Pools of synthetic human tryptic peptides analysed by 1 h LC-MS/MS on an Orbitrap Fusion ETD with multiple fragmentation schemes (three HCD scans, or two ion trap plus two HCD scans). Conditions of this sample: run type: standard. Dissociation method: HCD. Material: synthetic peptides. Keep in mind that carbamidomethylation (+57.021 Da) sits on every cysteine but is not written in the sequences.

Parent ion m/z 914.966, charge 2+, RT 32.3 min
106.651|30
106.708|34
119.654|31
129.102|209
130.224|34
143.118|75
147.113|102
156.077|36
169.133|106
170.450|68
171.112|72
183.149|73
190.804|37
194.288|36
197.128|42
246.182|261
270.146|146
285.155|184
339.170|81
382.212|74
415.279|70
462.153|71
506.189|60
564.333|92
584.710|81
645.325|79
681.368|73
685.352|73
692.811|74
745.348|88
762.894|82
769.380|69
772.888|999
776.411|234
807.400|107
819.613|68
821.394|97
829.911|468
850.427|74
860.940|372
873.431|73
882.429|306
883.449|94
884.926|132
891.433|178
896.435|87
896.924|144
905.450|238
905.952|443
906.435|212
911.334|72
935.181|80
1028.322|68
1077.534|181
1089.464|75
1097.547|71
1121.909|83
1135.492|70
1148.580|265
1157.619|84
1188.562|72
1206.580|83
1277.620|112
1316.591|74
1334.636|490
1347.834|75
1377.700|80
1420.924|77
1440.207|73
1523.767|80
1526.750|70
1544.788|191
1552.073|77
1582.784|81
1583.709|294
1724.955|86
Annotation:
129.102,y1-H2O
143.118,a2
147.113,y1
171.112,b2
246.182,y2
285.155,b3
382.212,b4
681.368,b7
772.888,y14 2+
776.411,y6
821.394,y15-NH3 2+
829.911,y15 2+
873.431,y7-H2O
891.433,y7
905.952,precursor-H2O 2+
906.435,precursor-NH3 2+
1077.534,y9
1148.580,y10
1277.620,y11
1334.636,y12
1526.750,y14-H2O
1544.788,y14
Interpretation: AVNPLGEASVDCRVDVK (99%)
Molecular formula: C76H129N23O27S | Intensity explained: 50% | Bonds covered: 11 of 16 | Measured neutral mass: 1827.917 Da